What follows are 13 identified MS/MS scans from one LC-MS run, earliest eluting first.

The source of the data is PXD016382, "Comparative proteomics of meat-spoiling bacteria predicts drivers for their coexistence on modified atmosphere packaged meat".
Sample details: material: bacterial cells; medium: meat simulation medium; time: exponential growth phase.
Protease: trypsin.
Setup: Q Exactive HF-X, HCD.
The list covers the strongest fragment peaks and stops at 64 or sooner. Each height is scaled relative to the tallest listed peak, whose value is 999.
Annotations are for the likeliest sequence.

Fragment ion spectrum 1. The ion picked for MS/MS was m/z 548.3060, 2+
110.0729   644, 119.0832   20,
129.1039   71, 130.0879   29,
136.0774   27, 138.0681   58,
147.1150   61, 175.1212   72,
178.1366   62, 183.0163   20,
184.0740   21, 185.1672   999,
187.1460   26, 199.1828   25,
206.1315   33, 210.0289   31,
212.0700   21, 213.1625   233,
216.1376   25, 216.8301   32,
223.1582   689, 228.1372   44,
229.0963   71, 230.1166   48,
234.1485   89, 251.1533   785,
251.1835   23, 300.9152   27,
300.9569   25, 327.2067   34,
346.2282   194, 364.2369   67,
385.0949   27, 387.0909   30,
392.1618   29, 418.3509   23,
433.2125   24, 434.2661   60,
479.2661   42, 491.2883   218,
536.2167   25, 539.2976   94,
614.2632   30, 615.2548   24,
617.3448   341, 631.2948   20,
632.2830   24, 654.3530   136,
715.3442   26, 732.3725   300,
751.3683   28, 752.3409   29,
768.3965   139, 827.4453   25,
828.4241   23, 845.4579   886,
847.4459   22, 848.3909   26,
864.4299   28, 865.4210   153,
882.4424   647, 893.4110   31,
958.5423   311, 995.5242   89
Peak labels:
175.1212,y1 +R
617.3448,y6
732.3725,y7 +D
845.4579,y8 +I
958.5423,y9 +L
251.1533,b2 +HL
364.2369,b3 +I
479.2661,b4 +D
715.3442,y7-NH3
827.4453,y8-H2O
828.4241,y8-NH3
346.2282,b3-H2O
223.1582,a2
539.2976,prec-H2O(2+)
228.1372,int. NL
110.0729,Imm-H
Proposed sequence: HLIDGTGNLR, high
Chemical formula: C46H78N16O15 | Bond coverage: 5 of 9 | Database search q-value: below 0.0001 | Order not fixed by the main ion series: G5-L9
Further peaks fit a co-eluting peptide: VINNYGSLSK, 2+, precursor 547.80. Ions: y1 147.1150, b2 213.1625, y2 234.1485, b3 327.2067, y4 434.2661, y5 491.2883, y6 654.3530, y7 768.3965, y8 882.4424, y9 995.5242

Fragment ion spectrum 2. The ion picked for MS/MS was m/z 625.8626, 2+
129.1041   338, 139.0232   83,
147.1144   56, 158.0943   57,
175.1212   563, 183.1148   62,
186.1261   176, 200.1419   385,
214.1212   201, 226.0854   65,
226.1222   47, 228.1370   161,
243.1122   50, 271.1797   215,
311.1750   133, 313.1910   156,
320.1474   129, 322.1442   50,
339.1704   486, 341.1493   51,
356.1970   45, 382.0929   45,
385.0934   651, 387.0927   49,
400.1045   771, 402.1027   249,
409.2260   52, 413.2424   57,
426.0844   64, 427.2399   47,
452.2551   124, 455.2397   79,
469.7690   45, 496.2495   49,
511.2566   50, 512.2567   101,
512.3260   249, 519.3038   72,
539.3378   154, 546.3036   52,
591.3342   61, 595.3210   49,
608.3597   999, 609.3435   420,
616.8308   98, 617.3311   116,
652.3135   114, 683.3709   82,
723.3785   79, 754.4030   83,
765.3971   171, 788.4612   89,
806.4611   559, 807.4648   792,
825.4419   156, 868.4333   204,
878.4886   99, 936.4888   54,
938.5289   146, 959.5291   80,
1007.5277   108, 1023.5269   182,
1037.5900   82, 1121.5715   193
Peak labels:
175.1212,y1 +R
546.3036,y5
683.3709,y6 +H
754.4030,y7 +A
825.4419,y8 +A
938.5289,y9 +I
469.7690,y9(2+)
1037.5900,y10 +V
519.3038,y10(2+)
214.1212,b2 +NV
313.1910,b3 +V
158.0943,y1-NH3
271.1797,y2-NH3
186.1261,a2
Proposed sequence: NVVIAAHGNSLR, very high
Chemical formula: C53H91N19O16 | Bond coverage: 7 of 11 | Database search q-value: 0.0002 | Order not fixed by the main ion series: N1-V2, G8-L11
Further peaks fit a co-eluting peptide: NLSNVQVM[Oxidation]TTK, 2+, precursor 625.84. Ions: y1 147.1144, b2 228.1370, y4 496.2495, y5 595.3210, y6 723.3785, y8 936.4888, y9 1023.5269

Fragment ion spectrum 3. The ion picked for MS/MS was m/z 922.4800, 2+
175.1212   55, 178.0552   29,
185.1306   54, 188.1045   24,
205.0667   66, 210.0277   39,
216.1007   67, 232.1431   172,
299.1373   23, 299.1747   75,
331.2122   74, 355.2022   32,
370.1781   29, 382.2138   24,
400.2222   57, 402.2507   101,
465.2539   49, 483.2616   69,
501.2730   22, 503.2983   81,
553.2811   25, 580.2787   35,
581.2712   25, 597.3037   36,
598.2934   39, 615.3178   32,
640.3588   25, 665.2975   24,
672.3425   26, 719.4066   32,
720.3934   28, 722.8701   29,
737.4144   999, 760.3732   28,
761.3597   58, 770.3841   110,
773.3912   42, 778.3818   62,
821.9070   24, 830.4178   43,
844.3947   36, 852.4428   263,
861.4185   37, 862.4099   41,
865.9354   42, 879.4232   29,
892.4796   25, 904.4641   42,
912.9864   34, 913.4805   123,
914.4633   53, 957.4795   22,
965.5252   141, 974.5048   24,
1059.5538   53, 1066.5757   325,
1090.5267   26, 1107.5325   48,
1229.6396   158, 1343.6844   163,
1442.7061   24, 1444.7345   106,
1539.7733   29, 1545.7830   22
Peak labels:
175.1212,y1 +R
232.1431,y2 +G
331.2122,y3 +V
402.2507,y4 +A
503.2983,y5 +T
640.3588,y6 +H
737.4144,y7 +P
852.4428,y8 +D
965.5252,y9 +I
483.2616,y9(2+)
1066.5757,y10 +T
1229.6396,y11 +Y
1343.6844,y12 +N
672.3425,y12(2+)
1444.7345,y13 +T
722.8701,y13(2+)
1545.7830,y14 +T
773.3912,y14(2+)
830.4178,y15(2+) +N
865.9354,y16(2+) +A
185.1306,b2 +IA
299.1747,b3 +N
400.2222,b4 +T
501.2730,b5 +T
615.3178,b6 +N
778.3818,b7 +Y
879.4232,b8 +T
1442.7061,b13
719.4066,y7-H2O
720.3934,y7-NH3
821.9070,y15-NH3(2+)
382.2138,b4-H2O
597.3037,b6-H2O
598.2934,b6-NH3
760.3732,b7-H2O
761.3597,b7-NH3
861.4185,b8-H2O
862.4099,b8-NH3
974.5048,b9-H2O
1090.5267,b10-NH3
913.4805,prec-H2O(2+)
188.1045,int. NT-CO
216.1007,int. NT
Proposed sequence: IANTTNYTIDPHTAVGR, very high
Chemical formula: C79H126N24O27 | Bond coverage: 16 of 16 | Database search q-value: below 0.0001 | Source protein: Threonine synthase (KII88_07870, A0AB35G119) | Protein's organism: Leuconostoc gelidum | Order not fixed by the main ion series: none

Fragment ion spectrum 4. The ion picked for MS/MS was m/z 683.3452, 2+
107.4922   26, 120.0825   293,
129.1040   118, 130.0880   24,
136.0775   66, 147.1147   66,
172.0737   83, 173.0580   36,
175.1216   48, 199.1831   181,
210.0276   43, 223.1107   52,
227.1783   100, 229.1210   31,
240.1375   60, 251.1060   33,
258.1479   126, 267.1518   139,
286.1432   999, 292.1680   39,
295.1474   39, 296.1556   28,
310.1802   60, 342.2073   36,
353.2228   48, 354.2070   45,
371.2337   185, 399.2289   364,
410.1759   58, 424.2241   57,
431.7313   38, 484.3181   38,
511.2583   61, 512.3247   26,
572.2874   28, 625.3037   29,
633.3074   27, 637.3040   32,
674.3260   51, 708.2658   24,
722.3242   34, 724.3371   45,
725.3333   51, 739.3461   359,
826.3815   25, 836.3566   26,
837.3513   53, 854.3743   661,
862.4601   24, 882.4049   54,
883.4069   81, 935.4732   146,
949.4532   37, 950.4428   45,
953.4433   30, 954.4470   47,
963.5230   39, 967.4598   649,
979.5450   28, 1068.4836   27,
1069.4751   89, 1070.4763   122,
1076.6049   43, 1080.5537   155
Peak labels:
147.1147,y1 +K
310.1802,y2 +Y
424.2241,y3 +N
511.2583,y4 +S
625.3037,y5 +N
739.3461,y7 +GG
854.3743,y8 +D
967.4598,y9 +I
1080.5537,y10 +I
173.0580,b2 +GD
286.1432,b3 +I
399.2289,b4 +I
129.1040,y1-H2O
130.0880,y1-NH3
292.1680,y2-H2O
722.3242,y7-NH3
836.3566,y8-H2O
837.3513,y8-NH3
949.4532,y9-H2O
258.1479,a3
371.2337,a4
172.0737,int. GN
199.1831,int. II-CO
227.1783,int. II
229.1210,int. DI
342.2073,int. DII
136.0775,Imm-Y
Proposed sequence: GDIIIDGGNSNYK, very high
Chemical formula: C58H92N16O22 | Bond coverage: 10 of 12 | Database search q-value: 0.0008 | Source protein: Decarboxylating 6-phosphogluconate dehydrogenase (gnd, A0AB35G114) | Protein's organism: Leuconostoc gelidum | Order not fixed by the main ion series: G1-D2

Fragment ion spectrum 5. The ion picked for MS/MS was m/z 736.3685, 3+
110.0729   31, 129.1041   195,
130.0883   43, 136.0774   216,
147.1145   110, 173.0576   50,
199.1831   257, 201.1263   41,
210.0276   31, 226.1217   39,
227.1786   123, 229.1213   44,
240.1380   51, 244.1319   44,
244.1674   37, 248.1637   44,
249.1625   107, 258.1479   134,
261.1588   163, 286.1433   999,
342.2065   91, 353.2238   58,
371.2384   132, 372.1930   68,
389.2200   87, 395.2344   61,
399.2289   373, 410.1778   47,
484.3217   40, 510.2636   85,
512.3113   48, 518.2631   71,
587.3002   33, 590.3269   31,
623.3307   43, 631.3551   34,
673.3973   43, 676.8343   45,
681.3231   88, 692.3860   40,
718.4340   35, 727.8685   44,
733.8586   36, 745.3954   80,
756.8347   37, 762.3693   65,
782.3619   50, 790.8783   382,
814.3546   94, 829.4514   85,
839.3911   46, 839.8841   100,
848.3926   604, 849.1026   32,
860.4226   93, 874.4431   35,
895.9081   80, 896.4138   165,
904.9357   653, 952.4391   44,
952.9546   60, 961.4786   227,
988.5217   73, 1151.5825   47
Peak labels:
147.1145,y1 +K
261.1588,y2 +N
389.2200,y3 +Q
518.2631,y4 +E
631.3551,y5 +L
745.3954,y6 +N
860.4226,y7 +D
988.5217,y8 +K
1151.5825,y9 +Y
676.8343,y11(2+) +SN
733.8586,y12(2+) +N
762.3693,y13(2+) +G
790.8783,y14(2+) +G
848.3926,y15(2+) +D
904.9357,y16(2+) +I
961.4786,y17(2+) +I
173.0576,b2 +GD
286.1433,b3 +I
399.2289,b4 +I
512.3113,b5 +I
129.1041,y1-H2O
130.0883,y1-NH3
244.1319,y2-NH3
372.1930,y3-NH3
782.3619,y14-NH3(2+)
839.3911,y15-H2O(2+)
839.8841,y15-NH3(2+)
896.4138,y16-NH3(2+)
258.1479,a3
484.3217,a5
199.1831,int. II-CO
201.1263,int. DI-CO
227.1786,int. II
229.1213,int. DI
342.2065,int. DII
136.0774,Imm-Y
Proposed sequence: GDIIIDGGNSNYKDNLEQNK, very high
Chemical formula: C92H147N27O36 | Bond coverage: 17 of 19 | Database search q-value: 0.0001 | Source protein: Decarboxylating 6-phosphogluconate dehydrogenase (gnd, A0AB35G114) | Protein's organism: Leuconostoc gelidum | Order not fixed by the main ion series: G1-D2, S10-N11

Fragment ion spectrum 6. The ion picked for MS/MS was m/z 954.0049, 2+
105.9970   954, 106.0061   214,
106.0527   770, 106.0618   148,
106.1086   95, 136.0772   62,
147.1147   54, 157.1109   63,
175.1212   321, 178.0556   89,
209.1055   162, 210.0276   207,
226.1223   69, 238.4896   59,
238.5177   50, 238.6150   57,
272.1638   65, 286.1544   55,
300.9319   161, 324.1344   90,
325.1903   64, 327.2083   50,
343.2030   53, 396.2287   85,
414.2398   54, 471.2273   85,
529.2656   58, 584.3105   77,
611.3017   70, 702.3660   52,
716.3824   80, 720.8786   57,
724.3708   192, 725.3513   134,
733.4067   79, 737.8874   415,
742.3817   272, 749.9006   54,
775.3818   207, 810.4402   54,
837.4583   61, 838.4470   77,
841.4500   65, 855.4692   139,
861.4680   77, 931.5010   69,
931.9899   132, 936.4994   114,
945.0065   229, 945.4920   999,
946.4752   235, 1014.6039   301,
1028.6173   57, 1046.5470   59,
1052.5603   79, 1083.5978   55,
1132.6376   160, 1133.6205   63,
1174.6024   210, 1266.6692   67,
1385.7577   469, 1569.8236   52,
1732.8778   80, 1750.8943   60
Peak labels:
175.1212,y1 +R
733.4067,y6
861.4680,y8 +GA
1132.6376,y11 +ATV
737.8874,y14(2+) +NVE
1750.8943,y16 +EF
286.1544,b2 +RE
775.3818,b6
1046.5470,b9 +ATV
1174.6024,b11 +GA
749.9006,b14(2+) +PQV
1569.8236,b15 +A
1732.8778,b16 +Y
157.1109,y1-H2O
716.3824,y6-NH3
945.0065,prec-H2O(2+)
945.4920,prec-NH3(2+)
226.1223,int. GAP
272.1638,int. ATV
325.1903,int. PQV
396.2287,int. APQV
136.0772,Imm-Y
Proposed sequence: REFNVEATVGAPQVAYR, very high
Chemical formula: C84H131N25O26 | Bond coverage: 9 of 16 | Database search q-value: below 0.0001 | Order not fixed by the main ion series: N4-E6, A7-V9, G10-A11, P12-V14

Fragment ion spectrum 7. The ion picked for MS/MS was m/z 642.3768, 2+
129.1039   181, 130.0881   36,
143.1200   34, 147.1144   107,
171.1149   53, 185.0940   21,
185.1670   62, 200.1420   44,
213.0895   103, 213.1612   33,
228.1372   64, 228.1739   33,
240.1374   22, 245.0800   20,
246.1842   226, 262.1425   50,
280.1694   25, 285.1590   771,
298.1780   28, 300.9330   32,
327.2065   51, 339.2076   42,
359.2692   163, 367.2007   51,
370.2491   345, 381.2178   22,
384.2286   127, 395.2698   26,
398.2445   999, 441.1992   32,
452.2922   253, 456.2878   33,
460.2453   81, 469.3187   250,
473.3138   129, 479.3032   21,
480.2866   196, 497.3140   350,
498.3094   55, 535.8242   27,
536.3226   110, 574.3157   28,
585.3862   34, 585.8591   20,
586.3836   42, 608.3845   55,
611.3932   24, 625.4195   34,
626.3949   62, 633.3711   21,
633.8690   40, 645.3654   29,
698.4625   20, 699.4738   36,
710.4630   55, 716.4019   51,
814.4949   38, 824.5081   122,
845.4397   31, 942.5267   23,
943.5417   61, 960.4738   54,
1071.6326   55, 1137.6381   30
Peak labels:
147.1144,y1 +K
262.1425,y2 +D
460.2453,y4 +PT
498.3094,b4
611.3932,b5 +I
710.4630,b6 +V
824.5081,b7 +N
1137.6381,b10 +PTD
129.1039,y1-H2O
130.0881,y1-NH3
633.3711,prec-H2O(2+)
633.8690,prec-NH3(2+)
Proposed sequence: RLIDIVNPTDK, high
Chemical formula: C56H98N16O18 | Bond coverage: 6 of 10 | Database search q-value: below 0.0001 | Source protein: Small ribosomal subunit protein uS10 (rpsJ, A0AB35G0E5) | Protein's organism: Leuconostoc gelidum | Order not fixed by the main ion series: R1-D4, P8-T9

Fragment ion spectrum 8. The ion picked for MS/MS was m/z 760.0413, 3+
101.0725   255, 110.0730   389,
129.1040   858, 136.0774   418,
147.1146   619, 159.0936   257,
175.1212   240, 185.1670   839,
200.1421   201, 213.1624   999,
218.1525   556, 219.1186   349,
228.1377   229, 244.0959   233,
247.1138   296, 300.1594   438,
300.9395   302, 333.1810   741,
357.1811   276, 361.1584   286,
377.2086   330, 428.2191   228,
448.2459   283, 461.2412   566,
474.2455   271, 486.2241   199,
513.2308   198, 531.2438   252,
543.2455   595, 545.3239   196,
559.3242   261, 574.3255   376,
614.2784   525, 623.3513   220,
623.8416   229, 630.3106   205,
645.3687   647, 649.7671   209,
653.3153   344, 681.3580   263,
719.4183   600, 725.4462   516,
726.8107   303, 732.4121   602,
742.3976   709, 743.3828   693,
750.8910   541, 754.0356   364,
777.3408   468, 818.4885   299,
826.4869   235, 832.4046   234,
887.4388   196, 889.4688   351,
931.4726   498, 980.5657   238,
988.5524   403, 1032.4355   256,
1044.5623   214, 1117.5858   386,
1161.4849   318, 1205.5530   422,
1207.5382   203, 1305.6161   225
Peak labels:
175.1212,y1 +R
1032.4355,y8
1161.4849,y9 +E
649.7671,y10(2+) +H
726.8107,y12(2+) +PG
777.3408,y13(2+) +T
725.4462,b6
826.4869,b7 +T
980.5657,b9 +PG
559.3242,b10(2+) +H
623.8416,b11(2+) +E
681.3580,b12(2+) +D
754.0356,prec-H2O(3+)
110.0730,Imm-H
136.0774,Imm-Y
Proposed sequence: RINILDTPGHEDFSEDTYR, high
Chemical formula: C98H148N28O35 | Bond coverage: 7 of 18 | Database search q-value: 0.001 | Order not fixed by the main ion series: R1-D6, P8-G9, F13-Y18

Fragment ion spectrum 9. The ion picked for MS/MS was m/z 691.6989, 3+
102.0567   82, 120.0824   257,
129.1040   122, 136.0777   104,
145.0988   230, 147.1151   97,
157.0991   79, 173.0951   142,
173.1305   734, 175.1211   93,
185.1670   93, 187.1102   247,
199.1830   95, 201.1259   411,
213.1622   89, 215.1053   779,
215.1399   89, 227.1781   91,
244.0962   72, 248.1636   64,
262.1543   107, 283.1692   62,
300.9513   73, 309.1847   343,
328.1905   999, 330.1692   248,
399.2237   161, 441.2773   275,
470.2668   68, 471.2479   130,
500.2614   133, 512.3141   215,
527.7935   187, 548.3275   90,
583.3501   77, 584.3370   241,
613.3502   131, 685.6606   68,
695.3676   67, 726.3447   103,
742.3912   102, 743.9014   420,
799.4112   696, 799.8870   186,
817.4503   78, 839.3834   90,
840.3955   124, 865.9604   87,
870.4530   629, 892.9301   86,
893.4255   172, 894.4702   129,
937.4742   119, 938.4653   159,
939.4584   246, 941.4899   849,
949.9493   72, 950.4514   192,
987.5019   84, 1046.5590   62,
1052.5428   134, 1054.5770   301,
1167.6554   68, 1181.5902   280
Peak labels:
175.1211,y1 +R
1046.5590,y9
695.3676,y12(2+) +TEL
743.9014,y13(2+) +P
865.9604,y15(2+) +PF
894.4702,y16(2+) +G
987.5019,y18(2+) +GE
157.0991,b2 +VG
893.4255,b17(2+)
129.1040,a2
102.0567,Imm-E
120.0824,Imm-F
Proposed sequence: VGEGPFPTELHDNIAAHIR, high
Chemical formula: C92H141N27O28 | Bond coverage: 9 of 18 | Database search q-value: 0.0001 | Order not fixed by the main ion series: P5-F6, T8-L10, H11-H17

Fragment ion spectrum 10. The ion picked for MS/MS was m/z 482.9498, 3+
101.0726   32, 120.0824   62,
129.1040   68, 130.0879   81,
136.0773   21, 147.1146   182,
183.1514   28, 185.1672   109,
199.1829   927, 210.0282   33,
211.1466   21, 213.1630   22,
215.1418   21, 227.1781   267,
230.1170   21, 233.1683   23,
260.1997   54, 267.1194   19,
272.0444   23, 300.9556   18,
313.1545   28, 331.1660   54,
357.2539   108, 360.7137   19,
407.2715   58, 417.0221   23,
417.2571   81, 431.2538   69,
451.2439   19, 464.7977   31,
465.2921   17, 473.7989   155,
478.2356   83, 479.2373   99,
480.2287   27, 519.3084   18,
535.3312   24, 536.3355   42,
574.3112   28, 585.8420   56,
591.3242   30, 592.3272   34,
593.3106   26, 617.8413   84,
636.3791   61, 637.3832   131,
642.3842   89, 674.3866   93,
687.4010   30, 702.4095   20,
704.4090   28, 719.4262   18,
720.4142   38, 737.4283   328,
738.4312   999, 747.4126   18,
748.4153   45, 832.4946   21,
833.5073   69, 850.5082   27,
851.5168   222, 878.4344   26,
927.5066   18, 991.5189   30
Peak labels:
147.1146,y1 +K
260.1997,y2 +I
357.2539,y3 +P
617.8413,y10(2+)
674.3866,y11(2+) +L
213.1630,b2 +VL
991.5189,b8
129.1040,y1-H2O
130.0879,y1-NH3
585.8420,y10-CH4SO(2+)
642.3842,y11-CH4SO(2+)
185.1672,a2
120.0824,Imm-F
Proposed sequence: VLM[Oxidation]RVDFNVPIK, high
Chemical formula: C66H111N17O17S | Bond coverage: 6 of 11 | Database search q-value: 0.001 | Order not fixed by the main ion series: M3-N8
Further peaks fit a co-eluting peptide: LLTTQFIK, 2+, precursor 482.30. Ions: b2 227.1781, y3 407.2715, y4 535.3312, y5 636.3791, b6 704.4090, y6 737.4283, y7 850.5082

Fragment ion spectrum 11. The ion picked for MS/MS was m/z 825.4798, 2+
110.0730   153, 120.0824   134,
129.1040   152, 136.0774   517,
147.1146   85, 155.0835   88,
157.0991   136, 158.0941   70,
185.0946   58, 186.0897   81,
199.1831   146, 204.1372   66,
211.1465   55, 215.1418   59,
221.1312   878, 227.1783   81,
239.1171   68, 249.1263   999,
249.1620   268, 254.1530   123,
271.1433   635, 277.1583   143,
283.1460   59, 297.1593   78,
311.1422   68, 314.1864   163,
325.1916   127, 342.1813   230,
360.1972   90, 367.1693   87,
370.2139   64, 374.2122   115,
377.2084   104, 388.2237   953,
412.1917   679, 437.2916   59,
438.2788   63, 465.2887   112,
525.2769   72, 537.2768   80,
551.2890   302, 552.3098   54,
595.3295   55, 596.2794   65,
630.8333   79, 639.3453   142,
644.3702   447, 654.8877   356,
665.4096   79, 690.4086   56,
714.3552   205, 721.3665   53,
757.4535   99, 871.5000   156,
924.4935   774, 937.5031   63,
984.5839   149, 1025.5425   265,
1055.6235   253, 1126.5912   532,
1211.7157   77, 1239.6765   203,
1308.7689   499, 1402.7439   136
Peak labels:
147.1146,y1 +K
377.2084,y3 +TE
644.3702,y6 +PGI
757.4535,y7 +L
871.5000,y8 +N
984.5839,y9 +I
1055.6235,y10 +A
1211.7157,y12 +GV
1308.7689,y13 +P
654.8877,y13(2+)
690.4086,y14(2+) +A
157.0991,b2 +GV
271.1433,b3 +N
342.1813,b4 +A
595.3295,b7 +PGV
129.1040,a2
314.1864,a4
254.1530,int. PGV
283.1460,int. NAP
325.1916,int. NLP
438.2788,int. INLP
Proposed sequence: GVNAPGVAINLPGITEK, high
Chemical formula: C73H124N20O23 | Bond coverage: 11 of 16 | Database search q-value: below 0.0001 | Source protein: Pyruvate kinase (pyk, A0AB35G0F5) | Protein's organism: Leuconostoc gelidum | Order not fixed by the main ion series: G1-V2, G6-V7, P12-I14, T15-E16

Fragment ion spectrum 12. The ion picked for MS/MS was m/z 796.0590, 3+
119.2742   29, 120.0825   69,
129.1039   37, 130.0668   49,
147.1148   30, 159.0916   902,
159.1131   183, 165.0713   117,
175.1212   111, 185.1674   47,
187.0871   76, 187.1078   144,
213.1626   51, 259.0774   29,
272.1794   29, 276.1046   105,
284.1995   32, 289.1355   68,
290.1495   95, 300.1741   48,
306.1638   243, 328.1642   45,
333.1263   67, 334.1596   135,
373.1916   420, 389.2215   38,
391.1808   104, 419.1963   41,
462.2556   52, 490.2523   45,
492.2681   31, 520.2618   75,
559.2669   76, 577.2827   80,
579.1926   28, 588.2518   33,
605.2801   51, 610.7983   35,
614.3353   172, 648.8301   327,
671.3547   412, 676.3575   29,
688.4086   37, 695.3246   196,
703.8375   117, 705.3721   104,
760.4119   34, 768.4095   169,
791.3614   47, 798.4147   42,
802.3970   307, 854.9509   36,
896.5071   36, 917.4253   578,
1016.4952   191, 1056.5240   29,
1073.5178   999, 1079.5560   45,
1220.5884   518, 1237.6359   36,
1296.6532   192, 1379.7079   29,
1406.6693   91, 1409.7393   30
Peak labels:
147.1148,y1 +K
688.4086,y7
896.5071,y9 +HA
1296.6532,y13
648.8301,y13(2+)
1409.7393,y14 +L
705.3721,y14(2+)
798.4147,y15(2+) +W
854.9509,y16(2+) +L
276.1046,b2 +M[Oxidation]Q
333.1263,b3 +G
579.1926,b5 +MD
129.1039,y1-H2O
259.0774,b2-NH3
159.0916,Imm-W
Proposed sequence: M[Oxidation]QGMDVLWLPGMDHAGIATQAK, high
Chemical formula: C103H164N28O31S3 | Bond coverage: 10 of 21 | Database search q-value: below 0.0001 | Order not fixed by the main ion series: M1-Q2, M4-D5, P10-D13, H14-A15, G16-A21
Further peaks fit a co-eluting peptide: SVWFGVDMGPQVDR, 2+, precursor 796.88. Ions: y1 175.1212, y2 290.1495, b3 373.1916, y3 389.2215, b4 520.2618, b5 577.2827, y5 614.3353, y6 671.3547, b6 676.3575, y7 802.3970, y8 917.4253, y9 1016.4952, y10 1073.5178, y11 1220.5884, y12 1406.6693

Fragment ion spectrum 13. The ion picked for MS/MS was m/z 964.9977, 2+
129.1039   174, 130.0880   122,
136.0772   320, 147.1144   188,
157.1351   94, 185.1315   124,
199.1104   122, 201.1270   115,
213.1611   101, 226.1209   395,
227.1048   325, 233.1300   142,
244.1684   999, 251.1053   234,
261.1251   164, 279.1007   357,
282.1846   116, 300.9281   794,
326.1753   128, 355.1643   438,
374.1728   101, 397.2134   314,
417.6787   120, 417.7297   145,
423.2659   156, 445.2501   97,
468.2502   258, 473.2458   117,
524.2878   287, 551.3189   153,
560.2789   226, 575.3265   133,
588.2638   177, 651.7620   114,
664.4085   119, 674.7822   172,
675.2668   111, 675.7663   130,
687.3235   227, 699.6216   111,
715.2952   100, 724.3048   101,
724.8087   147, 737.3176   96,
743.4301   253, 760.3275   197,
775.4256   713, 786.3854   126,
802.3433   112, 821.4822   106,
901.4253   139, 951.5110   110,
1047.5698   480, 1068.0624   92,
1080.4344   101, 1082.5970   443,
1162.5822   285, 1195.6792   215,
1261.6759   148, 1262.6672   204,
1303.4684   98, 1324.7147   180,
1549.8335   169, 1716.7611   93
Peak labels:
147.1144,y1 +K
423.2659,y3 +YI
551.3189,y4 +Q
664.4085,y5 +L
1082.5970,y9
1195.6792,y10 +I
1324.7147,y11 +E
1549.8335,y13 +PQ
775.4256,y13(2+)
279.1007,b2 +DY
129.1039,y1-H2O
130.0880,y1-NH3
251.1053,a2
355.1643,int. PQE
445.2501,int. AM[Oxidation]IL
468.2502,int. PQEI
136.0772,Imm-Y
Proposed sequence: DYTPQEISAM[Oxidation]ILQYIK, very high
Chemical formula: C87H137N19O28S | Bond coverage: 9 of 15 | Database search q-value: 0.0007 | Order not fixed by the main ion series: D1-Y2, P4-Q5, S8-I11, Y14-I15